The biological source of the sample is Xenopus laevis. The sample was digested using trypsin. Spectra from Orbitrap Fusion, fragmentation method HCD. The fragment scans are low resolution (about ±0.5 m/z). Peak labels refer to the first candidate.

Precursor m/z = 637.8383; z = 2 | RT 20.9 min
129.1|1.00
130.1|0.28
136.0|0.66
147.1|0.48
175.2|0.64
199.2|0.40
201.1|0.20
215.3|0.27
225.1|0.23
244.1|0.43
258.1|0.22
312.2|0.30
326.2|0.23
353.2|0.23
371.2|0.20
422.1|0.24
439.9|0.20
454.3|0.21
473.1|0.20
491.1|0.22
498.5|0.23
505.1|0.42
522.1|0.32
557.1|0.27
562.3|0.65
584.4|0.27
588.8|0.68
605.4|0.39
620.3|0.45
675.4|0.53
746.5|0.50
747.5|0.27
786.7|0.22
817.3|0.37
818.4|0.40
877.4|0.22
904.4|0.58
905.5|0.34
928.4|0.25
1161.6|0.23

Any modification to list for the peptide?
None.

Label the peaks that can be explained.
175.2  y1
505.1  y5
562.3  y6
675.4  y7
746.5  y8
817.3  y9
904.4  y10
371.2  b3
928.4  b10
258.1  y2-H2O
225.1  b2-H2O
353.2  b3-H2O
215.3  a2
747.5  y8 M+1
905.5  y10 M+1

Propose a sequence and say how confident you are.
ELQSAALGGTATR
Confidence: secure

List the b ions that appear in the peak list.
b3 and b10.

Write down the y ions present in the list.
y1, y5, y6, y7, y8, y9 and y10.